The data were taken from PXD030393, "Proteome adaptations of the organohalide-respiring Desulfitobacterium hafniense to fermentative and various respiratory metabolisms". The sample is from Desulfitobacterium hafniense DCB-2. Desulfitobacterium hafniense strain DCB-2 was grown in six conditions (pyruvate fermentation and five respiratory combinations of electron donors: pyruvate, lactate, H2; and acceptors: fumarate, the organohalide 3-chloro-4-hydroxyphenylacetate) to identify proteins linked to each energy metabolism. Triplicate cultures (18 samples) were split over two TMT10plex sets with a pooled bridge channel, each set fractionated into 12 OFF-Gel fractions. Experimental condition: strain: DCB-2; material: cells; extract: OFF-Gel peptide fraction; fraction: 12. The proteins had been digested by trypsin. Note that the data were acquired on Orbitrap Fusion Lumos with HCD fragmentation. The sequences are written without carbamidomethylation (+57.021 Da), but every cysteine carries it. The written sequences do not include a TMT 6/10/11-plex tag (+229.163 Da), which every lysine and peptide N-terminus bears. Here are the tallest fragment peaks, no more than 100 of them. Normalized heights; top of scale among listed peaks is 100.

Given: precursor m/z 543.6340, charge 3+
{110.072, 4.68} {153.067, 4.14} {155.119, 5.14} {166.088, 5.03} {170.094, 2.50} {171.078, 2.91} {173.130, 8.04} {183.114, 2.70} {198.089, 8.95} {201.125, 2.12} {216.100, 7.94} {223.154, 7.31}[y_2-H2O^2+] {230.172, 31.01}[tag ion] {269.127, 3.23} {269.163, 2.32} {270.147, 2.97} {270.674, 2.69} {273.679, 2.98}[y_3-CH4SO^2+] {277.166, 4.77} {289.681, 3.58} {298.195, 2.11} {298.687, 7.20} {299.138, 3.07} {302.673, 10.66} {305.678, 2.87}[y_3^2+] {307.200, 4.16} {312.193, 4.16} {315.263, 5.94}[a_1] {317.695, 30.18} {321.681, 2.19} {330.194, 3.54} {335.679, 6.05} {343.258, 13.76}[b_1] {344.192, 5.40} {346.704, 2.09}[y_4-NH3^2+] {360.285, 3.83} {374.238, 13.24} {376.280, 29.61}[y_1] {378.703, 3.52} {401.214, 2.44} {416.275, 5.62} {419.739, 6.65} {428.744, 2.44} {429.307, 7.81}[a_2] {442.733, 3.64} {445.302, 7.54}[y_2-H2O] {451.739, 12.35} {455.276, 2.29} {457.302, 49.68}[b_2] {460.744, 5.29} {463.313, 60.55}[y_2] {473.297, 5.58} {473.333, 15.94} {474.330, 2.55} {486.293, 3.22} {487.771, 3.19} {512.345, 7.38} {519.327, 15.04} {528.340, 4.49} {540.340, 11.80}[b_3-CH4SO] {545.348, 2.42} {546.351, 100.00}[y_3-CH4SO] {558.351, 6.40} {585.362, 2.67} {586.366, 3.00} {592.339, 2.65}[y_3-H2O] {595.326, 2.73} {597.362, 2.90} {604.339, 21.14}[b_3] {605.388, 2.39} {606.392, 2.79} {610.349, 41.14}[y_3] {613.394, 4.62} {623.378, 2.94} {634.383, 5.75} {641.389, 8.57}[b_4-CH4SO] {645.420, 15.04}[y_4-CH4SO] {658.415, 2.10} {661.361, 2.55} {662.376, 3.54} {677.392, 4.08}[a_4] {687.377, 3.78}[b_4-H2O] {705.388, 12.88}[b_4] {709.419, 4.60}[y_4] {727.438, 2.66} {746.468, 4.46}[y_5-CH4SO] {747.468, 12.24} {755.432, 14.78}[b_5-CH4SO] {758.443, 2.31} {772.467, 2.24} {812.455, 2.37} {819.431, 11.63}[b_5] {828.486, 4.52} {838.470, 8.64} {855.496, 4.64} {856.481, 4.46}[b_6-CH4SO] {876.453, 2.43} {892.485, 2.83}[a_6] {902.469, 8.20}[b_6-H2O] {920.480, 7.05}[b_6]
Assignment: LNM[+15.9949]TNTVM[+15.9949]SK 99%
Modifications: oxidation on M3 and oxidation on M8 | Molecular formula: C62[13C]8H123N15[15N]2O22S2 | Theoretical neutral mass: 1627.8679 Da | Precursor error: +7.5 ppm | Explained intensity: 58% | Cleavages seen: 9 of 9 | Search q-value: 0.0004 | Source protein: Glutamine--tRNA ligase (glnS, B8G0E0) | Residues: 260-269 | Measured neutral mass: 1627.880 Da